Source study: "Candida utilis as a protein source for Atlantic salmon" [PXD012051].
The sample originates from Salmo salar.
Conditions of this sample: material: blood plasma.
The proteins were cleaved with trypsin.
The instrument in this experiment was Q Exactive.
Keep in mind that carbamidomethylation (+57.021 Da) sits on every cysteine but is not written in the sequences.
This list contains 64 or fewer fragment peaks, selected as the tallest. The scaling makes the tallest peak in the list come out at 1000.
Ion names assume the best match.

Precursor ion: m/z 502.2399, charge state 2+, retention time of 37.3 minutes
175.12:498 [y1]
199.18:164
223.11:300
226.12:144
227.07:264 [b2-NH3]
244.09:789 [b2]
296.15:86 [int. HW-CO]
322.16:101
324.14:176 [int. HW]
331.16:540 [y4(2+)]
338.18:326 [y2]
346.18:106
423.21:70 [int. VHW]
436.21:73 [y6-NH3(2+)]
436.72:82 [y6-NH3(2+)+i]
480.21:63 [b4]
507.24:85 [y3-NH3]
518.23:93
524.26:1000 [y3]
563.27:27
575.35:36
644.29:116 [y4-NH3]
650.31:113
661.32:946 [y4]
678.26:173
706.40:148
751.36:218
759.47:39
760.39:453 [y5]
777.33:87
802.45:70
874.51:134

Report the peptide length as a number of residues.
7 residues in total.

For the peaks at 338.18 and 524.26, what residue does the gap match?
Observed difference: 186.08. Matching residue: tryptophan (W). Residue mass: 186.08.

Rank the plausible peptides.
DQVHWYR
How sure: 99%
Alternatives: none close

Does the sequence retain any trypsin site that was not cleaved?
The peptide contains none.